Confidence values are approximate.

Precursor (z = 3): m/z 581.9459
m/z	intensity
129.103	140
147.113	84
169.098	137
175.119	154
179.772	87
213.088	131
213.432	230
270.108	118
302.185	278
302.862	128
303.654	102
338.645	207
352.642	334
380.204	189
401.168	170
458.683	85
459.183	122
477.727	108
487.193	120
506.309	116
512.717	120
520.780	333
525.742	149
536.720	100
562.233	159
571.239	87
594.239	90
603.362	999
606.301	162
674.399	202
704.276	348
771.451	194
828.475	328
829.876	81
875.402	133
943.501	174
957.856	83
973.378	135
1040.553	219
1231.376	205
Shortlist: {"PGRS[Phospho]PEPDGPAPAFLR": "99%"}
Elemental formula: C74H115N22O25P | Calculated mass: 1742.8141 Da | Precursor error: +1.0 ppm | Share of listed intensity explained: 74% | Backbone bonds with an ion: 8 of 15 | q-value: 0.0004 | From protein: Centrosomal protein of 170 kDa protein B (CEP170B, Q9Y4F5) | Position in protein: 850-865 | Organism: Homo sapiens | Neutral mass: 1742.816 Da | Residues whose order the peaks leave open: P1-E6, A13-L15
Interpreted peaks:
- 169.098: internal PA
- 175.119: y1
- 213.088: internal PD
- 270.108: internal PDG
- 302.185: y5++
- 303.654: b6-H3PO4++
- 352.642: b6++
- 380.204: b4-H3PO4
- 401.168: b7++
- 458.683: b8++
- 487.193: b9++
- 506.309: y4
- 520.780: y10++
- 562.233: b11-H2O++
- 571.239: b11++
- 603.362: y5
- 606.301: b6-H3PO4
- 674.399: y6
- 704.276: b6
- 771.451: y7
- 828.475: y8
- 875.402: b9-H3PO4
- 943.501: y9
- 973.378: b9
- 1040.553: y10

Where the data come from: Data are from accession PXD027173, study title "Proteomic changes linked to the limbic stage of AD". The sample under study is from Homo sapiens. Sample details: material: brain tissue, entorhinal cortex; clinical group: Alzheimer's disease (Braak stage III-IV); extract: Fe(III)-IMAC phosphopeptide enrichment. Cleaved with trypsin. For these measurements the instrument was Q Exactive HF and fragmentation was done by HCD.